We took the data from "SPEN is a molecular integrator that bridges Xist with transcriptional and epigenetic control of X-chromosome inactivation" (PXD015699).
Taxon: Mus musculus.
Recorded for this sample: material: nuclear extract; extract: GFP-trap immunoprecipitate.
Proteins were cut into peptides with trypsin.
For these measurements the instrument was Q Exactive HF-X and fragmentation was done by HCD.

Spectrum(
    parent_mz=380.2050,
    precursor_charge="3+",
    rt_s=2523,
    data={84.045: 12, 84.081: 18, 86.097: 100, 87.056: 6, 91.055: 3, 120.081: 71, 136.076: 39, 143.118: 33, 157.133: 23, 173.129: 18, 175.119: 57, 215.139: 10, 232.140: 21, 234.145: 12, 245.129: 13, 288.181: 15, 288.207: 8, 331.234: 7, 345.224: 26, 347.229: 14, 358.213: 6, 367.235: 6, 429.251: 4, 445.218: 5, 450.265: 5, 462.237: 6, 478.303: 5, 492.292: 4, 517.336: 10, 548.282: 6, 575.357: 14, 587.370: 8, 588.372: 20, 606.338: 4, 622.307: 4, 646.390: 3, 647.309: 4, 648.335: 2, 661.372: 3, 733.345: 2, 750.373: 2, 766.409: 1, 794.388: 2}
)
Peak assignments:
84.045  E-H2O immonium
84.081  K-NH3 immonium
86.097  L/I immonium
120.081  F immonium
175.119  y1
232.140  y2
345.224  y3
462.237  b4
492.292  y4
606.338  y6
647.309  b7
794.388  b8
Possible identities:
#1 KGFEAGGFLGR: 0.99
Molecular formula: C52H79N15O14
Theoretical neutral mass: 1137.5931 Da
Matched intensity: 52%
Cleavages seen: 6 of 10
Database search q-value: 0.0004
From protein: BTB/POZ domain-containing protein KCTD3 (Kctd3, Q8BFX3)
Protein's organism: Mus musculus
Measured neutral mass: 1137.593 Da